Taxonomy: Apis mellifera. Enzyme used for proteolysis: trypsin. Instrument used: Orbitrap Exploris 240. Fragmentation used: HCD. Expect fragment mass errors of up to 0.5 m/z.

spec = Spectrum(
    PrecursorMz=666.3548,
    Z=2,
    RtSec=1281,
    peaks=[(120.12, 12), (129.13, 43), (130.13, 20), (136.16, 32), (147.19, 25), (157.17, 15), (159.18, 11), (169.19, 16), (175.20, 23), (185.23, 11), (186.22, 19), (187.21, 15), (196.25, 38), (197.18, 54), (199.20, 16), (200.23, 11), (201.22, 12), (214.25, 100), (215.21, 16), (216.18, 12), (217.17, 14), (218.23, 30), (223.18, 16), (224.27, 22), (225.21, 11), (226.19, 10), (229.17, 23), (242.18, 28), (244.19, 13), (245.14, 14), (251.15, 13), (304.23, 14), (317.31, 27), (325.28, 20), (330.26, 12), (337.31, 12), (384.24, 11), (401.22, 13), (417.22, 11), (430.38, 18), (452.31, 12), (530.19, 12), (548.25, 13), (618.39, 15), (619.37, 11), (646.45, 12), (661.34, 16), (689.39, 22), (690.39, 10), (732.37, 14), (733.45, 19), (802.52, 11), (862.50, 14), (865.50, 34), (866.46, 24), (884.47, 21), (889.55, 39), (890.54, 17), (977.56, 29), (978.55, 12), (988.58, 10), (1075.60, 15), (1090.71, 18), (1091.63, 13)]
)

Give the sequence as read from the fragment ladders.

Since the precursor at m/z 666.3548 has charge 2+, its neutral mass is 1330.695 Da.

y series, read from the C-terminus, starting from water plus a proton (19.018):
y1 147.19: +128.17 = K/Q
y2 218.23: +71.04 = A
y3 317.31: +99.08 = V
y4 430.38: +113.07 = L/I
y6 646.45: +216.07 = perhaps C + L/I, or D + T, or E + S (order unknown)
y7 733.45: +87.00 = S
y8 862.50: +129.05 = E
y9 977.56: +115.06 = D
y10 1090.71: +113.15 = L/I
Gap from the last y ion to MH+: 240.99 = perhaps K/Q + L/I (order unknown)

Partial sequence: [gap 240.99]LDES[gap 216.07]LVA(K/Q). Any L could be I.

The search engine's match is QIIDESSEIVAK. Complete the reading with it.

240.99: QI, 241.143 by calculation
216.07: SE, 216.075 by calculation
Whole peptide: calculated 1330.698 Da, measured 1330.695.

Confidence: secure, 99%
Marked peaks: y1 (147.19) | y2 (218.23) | y3 (317.31) | y4 (430.38) | y6 (646.45) | y7 (733.45) | y8 (862.50) | y9 (977.56) | y10 (1090.71) | b2 (242.18) | y1-H2O (129.13) | y2-NH3 (201.22) | b2-H2O (224.27) | b3-H2O (337.31) | b4-H2O (452.31) | b8-H2O (884.47) | a2 (214.25) | y9 13C (978.55) | y10 13C (1091.63)